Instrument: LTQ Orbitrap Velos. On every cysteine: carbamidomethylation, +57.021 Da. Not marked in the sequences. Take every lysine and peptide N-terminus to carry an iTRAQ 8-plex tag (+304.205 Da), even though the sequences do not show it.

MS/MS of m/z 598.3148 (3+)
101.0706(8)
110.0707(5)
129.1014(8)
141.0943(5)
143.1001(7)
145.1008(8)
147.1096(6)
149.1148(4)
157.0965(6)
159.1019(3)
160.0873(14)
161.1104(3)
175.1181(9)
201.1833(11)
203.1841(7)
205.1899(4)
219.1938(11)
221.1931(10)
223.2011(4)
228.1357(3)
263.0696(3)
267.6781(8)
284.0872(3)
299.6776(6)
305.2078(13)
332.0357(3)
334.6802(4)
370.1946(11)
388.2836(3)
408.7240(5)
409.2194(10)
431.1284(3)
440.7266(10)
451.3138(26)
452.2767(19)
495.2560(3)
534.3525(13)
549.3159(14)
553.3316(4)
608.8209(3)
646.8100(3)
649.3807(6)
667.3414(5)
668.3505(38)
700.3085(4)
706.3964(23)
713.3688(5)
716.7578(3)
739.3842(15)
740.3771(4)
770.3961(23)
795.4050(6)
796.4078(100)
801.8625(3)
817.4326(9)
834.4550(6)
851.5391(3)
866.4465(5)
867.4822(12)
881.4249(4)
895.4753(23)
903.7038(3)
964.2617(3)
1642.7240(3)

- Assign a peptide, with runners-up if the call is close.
  FTDAGVQGDM(ox)K
Probability correct: 0.99

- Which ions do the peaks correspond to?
  - imm(Q), 101.0706
- internal GV-CO, 129.1014
- internal GV, 157.0965
- internal VQ, 228.1357
- internal DM(ox), 263.0696
- y(2)-CH4SO^2, 267.6781
- y(2)^2, 299.6776
- whole tag, 305.2078
- y(5)-H2O^2, 440.7266
- y(1), 451.3138
- b(1), 452.2767
- y(2)-CH4SO, 534.3525
- y(3)-CH4SO, 649.3807
- b(3), 668.3505
- y(4)-CH4SO, 706.3964
- y(3), 713.3688
- b(4), 739.3842
- b(4) 13C, 740.3771
- y(4), 770.3961
- b(5), 796.4078
- y(5)-CH4SO, 834.4550
- a(6), 867.4822
- y(5)-NH3, 881.4249
- b(6), 895.4753

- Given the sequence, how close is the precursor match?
  The m/z should be 598.3168 in theory, so the error is -3.4 ppm.

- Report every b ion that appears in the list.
  b1, b3, b4, b5 and b6.

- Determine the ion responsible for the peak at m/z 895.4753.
  The peak at m/z 895.4753 comes from b(6), that is, the first 6 residues (FTDAGV), charge 1+.

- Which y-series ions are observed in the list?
  y1, y2, y3 and y4.